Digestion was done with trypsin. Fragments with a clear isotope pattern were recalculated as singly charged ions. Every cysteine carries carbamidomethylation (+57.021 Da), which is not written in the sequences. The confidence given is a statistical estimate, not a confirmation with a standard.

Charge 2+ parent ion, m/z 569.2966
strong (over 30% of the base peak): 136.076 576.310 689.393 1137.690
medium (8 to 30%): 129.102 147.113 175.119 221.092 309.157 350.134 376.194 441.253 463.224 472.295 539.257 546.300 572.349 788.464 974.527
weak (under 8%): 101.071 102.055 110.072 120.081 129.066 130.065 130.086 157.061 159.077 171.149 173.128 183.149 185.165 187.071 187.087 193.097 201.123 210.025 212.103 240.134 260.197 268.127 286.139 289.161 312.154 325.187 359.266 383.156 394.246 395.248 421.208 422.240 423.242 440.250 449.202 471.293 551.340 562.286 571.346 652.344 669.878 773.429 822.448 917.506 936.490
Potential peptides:
1) YGEVLLSSGGR, firm
PTMs: none
Chemical formula: C49H80N14O17
Calculated monoisotopic mass: 1136.5826 Da
Backbone bonds with an ion: 9 of 10
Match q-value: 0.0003
Stretches of unproven order: none
Peak labels: y7 at 689.393, immonium Y at 136.076, y6 at 576.310, y5 at 463.224, b3 at 350.134, y8 at 788.464, b2 at 221.092, y10 at 974.527, y4 at 376.194, y1 at 175.119, internal GEV at 286.139, immonium E at 102.055, b4 at 449.202, a4 at 421.208, y9 at 917.506, a2 at 193.097, internal GEV-18 at 268.127, b5 at 562.286, y3 at 289.161